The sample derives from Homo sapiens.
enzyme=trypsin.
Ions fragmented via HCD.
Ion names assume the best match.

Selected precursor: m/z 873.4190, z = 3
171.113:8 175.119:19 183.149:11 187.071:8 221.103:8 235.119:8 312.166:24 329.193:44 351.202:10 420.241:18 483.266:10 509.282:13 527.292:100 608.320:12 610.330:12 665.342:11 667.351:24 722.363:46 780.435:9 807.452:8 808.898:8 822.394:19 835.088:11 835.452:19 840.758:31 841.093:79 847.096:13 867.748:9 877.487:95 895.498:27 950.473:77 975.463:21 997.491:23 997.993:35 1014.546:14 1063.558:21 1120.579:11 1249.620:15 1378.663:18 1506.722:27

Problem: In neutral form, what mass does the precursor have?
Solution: The calculation (m/z − 1.00728) × 3 returns 2617.235 Da.

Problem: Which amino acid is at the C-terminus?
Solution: Residue: arginine (R).

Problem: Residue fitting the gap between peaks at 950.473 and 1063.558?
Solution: That is a gap of 113.085, so it matches leucine or isoleucine (L/I) (residue mass 113.084).

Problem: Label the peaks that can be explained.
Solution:
internal GI: 171.113
y1: 175.119
internal GE: 187.071
internal HP: 235.119
y3-NH3: 312.166
y3: 329.193
b1: 420.241
y5-H2O: 509.282
y5: 527.292
b3: 608.320
y6-H3PO4: 610.330
b4: 665.342
y7-H3PO4: 667.351
b5: 722.363
y8-H3PO4: 780.435
a6: 807.452
b13 2+: 822.394
b6: 835.452
precursor-H3PO4 3+: 840.758
precursor-H3PO4 3+ 13C: 841.093
precursor-NH3 3+: 867.748
y9-H3PO4: 877.487
b7: 950.473
y9: 975.463
b17-H3PO4 2+: 997.491
b17-H3PO4 2+ 13C: 997.993
y10-H3PO4: 1014.546
b8: 1063.558
b9: 1120.579
b10: 1249.620
b11: 1378.663
b12: 1506.722

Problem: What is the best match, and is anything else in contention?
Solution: (tmtpro)-DTSGGIDLGEEQHPLGT(ph)PTPGR
Match probability: 98%

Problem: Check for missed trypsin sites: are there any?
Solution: Missed sites: 0.